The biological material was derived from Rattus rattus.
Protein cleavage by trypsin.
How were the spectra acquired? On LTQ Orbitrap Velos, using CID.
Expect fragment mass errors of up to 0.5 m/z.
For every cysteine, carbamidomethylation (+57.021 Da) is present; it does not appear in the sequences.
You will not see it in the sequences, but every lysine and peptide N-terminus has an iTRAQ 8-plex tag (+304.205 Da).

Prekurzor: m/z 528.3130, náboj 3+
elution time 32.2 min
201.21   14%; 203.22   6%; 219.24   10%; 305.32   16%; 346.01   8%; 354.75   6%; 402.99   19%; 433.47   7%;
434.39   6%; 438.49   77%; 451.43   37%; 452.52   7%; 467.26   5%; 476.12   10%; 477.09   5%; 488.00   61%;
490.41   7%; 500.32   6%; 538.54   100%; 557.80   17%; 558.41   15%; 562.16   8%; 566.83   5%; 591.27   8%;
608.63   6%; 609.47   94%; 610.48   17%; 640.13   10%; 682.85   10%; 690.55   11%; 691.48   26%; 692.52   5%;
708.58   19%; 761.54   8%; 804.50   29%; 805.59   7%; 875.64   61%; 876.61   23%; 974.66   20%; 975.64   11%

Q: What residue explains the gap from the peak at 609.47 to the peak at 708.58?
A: Observed difference: 99.11. Matching residue: valine (V). Residue mass: 99.07.

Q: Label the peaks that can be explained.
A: 538.54 -> b7^2, 609.47 -> y3, 438.49 -> b5^2, 875.64 -> b5, 488.00 -> b6^2, 451.43 -> y1, 804.50 -> b4, 691.48 -> b3, 876.61 -> b5 iso1, 974.66 -> b6, 708.58 -> y4, 402.99 -> b4^2, 610.48 -> y3 iso1, 557.80 -> b8-18^2, 305.32 -> y3^2, 690.55 -> y4-18, 975.64 -> b6 iso1, 346.01 -> y4-18^2, 761.54 -> y5-18, 452.52 -> y1 iso1, 490.41 -> y2-18, 805.59 -> b4 iso1, 354.75 -> y4^2, 692.52 -> b3 iso1

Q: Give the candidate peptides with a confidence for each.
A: QEEIAVTGK
Probability: 99%
Other contenders: n/a

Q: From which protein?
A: Deubiquitinating protein VCPIP1 (Vcpip1, Q8CF97, Rattus norvegicus), residues 870 to 878.

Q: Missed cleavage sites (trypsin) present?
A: Count: 0.